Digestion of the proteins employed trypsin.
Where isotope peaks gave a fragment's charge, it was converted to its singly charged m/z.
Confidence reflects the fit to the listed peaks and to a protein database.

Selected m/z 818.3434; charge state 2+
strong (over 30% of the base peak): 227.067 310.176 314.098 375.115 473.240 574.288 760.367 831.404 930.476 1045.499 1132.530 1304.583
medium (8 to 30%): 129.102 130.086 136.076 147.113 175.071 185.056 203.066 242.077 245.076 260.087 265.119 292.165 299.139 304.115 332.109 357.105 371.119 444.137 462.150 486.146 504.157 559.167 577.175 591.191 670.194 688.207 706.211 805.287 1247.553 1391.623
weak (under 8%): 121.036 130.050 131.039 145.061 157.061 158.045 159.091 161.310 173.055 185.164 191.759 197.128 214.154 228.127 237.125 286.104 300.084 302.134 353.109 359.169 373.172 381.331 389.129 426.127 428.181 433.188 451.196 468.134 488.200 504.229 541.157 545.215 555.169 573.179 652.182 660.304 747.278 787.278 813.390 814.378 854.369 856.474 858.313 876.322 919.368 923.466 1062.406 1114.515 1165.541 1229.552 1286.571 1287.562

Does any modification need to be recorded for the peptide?
Yes. Mods: acetylation on the N-terminus.

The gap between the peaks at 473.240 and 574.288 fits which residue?
The gap comes to 101.048. The residue that fits is threonine (T), residue mass 101.048.

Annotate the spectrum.
ion	m/z
y1	147.113
y2	310.176
y3	473.240
y4	574.288
y5	760.367
y6	831.404
y7	930.476
y8	1045.499
y9	1132.530
y10	1247.553
y11	1304.583
y12	1391.623
b1	130.050
b2	245.076
b3	332.109
b4	389.129
b5	504.157
b6	591.191
b7	706.211
b8	805.287
b9	876.322
b10	1062.406
y1-H2O	129.102
y1-NH3	130.086
y2-H2O	292.165
y6-H2O	813.390
y6-NH3	814.378
y9-H2O	1114.515
y10-H2O	1229.552
y11-H2O	1286.571
y11-NH3	1287.562
b2-H2O	227.067
b3-H2O	314.098
b4-H2O	371.119
b5-H2O	486.146
b6-H2O	573.179
b7-H2O	688.207
b8-H2O	787.278
b9-H2O	858.313
a3	304.115
internal-SG	145.061
internal-GD	173.055
internal-DS-CO	175.071
internal-DS-H2O	185.056
internal-DS	203.066
internal-TY-CO	237.125
internal-DSG-H2O	242.077
internal-DSG	260.087
internal-TY	265.119
internal-SDV	302.134
internal-AWT	359.169
internal-SDVA	373.172
internal-DSGD	375.115
internal-TYY	428.181
internal-WTY-H2O	433.188
internal-WTY	451.196
imm. Y	136.076
imm. W	159.091

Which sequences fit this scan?
[Acetyl]-SDSGDSDVAWTYYK
Confidence: near certain
Alternatives: n/a

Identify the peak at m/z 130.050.
Peak at m/z 130.050, assigned b1: the first residue (S), charge 1+.